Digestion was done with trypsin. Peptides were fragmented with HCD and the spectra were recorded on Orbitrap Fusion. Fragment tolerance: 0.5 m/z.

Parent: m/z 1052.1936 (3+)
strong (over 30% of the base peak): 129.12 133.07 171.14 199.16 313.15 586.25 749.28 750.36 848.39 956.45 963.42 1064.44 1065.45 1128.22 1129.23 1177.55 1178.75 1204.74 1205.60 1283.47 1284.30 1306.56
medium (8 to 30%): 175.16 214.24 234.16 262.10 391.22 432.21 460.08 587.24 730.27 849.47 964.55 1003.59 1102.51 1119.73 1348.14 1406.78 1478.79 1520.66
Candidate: VVNFEGTPDMIGKFVDVEITDVYPNSLR - 0.99
Mods: none
Backbone bonds with an ion: 14 of 27
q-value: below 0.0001
Observed mass: 3153.559 Da
Order not shown by the fragments: G6-T7, P8-V15, D16-V17, P24-L27
Annotation: 171.14 a2, 175.16 y1, 199.16 b2, 313.15 b3, 432.21 a4, 460.08 b4, 586.25 y5, 587.24 y5 isotope, 730.27 b7-NH3, 749.28 y6, 750.36 y6 isotope, 848.39 y7, 849.47 y7 isotope, 963.42 y8, 964.55 y8 isotope, 1064.44 y9, 1065.45 y9 isotope, 1177.55 y10, 1204.74 y21++, 1283.47 y23++, 1306.56 y11, 1348.14 y24++, 1478.79 y26++, 1520.66 y13